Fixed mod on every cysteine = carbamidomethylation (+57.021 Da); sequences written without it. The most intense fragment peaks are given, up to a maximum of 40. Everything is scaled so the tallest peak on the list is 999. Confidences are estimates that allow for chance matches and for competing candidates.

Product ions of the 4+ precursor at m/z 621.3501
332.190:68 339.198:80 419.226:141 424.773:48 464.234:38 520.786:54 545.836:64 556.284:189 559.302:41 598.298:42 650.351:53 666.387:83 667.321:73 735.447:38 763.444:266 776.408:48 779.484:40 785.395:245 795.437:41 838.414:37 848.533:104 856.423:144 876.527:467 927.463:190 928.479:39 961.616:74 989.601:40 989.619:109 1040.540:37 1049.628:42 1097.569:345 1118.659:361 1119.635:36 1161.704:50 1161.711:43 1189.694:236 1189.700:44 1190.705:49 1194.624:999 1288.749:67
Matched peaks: 1194.624 (y13); 876.527 (b8); 1118.659 (b10); 1097.569 (y12); 763.444 (b7); 785.395 (y8); 1189.694 (b11); 927.463 (y10); 556.284 (y6); 856.423 (y9); 419.226 (y5); 989.619 (b9); 848.533 (a8); 961.616 (a9); 667.321 (y7-NH3); 332.190 (y4); 1288.749 (b12); 520.786 (y11 2+); 1161.704 (a11); 1190.705 (b11 iso1); 464.234 (y10 2+); 735.447 (a7); 838.414 (y9-H2O); 1040.540 (y11)
Candidate sequences:
* PLLRPGELIEAVPGLAATQHSGAGK [99%]
Modified residues: none | Calculated monoisotopic mass: 2481.3704 Da | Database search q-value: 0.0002 | Species: Caulobacter vibrioides | Order not fixed by the main ion series: P1-E7, T18-Q19, G22-K25

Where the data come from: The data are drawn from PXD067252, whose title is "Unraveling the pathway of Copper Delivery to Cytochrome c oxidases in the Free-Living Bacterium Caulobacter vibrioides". Sampled organism(s): Caulobacter vibrioides NA1000. Conditions of this sample: strain: NA1000; material: whole cells. Cleavage enzyme: trypsin. Acquired on timsTOF Pro.